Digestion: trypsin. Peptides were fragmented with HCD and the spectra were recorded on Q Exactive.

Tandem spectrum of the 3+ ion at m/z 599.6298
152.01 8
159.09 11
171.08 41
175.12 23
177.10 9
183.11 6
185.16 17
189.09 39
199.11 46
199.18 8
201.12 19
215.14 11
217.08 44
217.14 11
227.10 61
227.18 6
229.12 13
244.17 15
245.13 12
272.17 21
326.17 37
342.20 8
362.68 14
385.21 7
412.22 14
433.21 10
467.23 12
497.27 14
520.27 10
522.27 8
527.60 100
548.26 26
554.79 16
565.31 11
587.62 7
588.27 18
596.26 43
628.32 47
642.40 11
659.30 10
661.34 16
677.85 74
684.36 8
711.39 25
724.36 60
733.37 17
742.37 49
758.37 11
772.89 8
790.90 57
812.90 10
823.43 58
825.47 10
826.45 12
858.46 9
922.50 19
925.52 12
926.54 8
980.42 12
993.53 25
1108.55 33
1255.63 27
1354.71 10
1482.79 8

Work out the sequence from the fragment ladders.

With m/z 599.6298 and charge 3+, the precursor has a neutral mass of 1795.868 Da.

y series, reading in from the C-terminus, initial value water plus a proton (19.018):
y1 175.12: +156.10 = R
y3 467.23: +292.11 = maybe E + Y; order not shown
y4 596.26: +129.03 = E
y5 724.36: +128.10 = K
y6 823.43: +99.07 = V
y7 922.50: +99.07 = V
y8 993.53: +71.03 = A
y9 1108.55: +115.02 = D
y10 1255.63: +147.08 = F
y11 1354.71: +99.08 = V
End of the y ladder to MH+: 442.16 = an unassigned stretch

These steps get as far as [442.16]VFDAVVKE[292.11]R, leaving the gaps open.

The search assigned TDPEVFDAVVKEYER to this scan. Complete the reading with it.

Gap 442.16 -> TDPE (442.170)
Gap 292.11 -> YE (292.106)
The whole peptide comes to 1795.863 Da, against 1795.868 measured.

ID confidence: secure
Peak annotations: 527.60 is y(13)^3+ | 677.85 is y(11)^2+ | 227.10 is int(PE) | 724.36 is y(5) | 823.43 is y(6) | 790.90 is y(13)^2+ | 742.37 is y(12)^2+ | 628.32 is y(10)^2+ | 199.11 is int(PE-CO) | 217.08 is b(2) | 596.26 is y(4) | 189.09 is a(2) | 326.17 is int(PEV) | 1108.55 is y(9) | 1255.63 is y(10) | 993.53 is y(8) | 175.12 is y(1) | 201.12 is int(EV-CO) | 922.50 is y(7) | 733.37 is y(12)-H2O^2+ | 554.79 is y(9)^2+ | 497.27 is y(8)^2+ | 362.68 is y(5)^2+ | 412.22 is y(6)^2+ | 229.12 is int(EV) | 467.23 is y(3) | 1354.71 is y(11) | 659.30 is int(PEVFDA) | 433.21 is int(VFDA) | 385.21 is int(DAVV)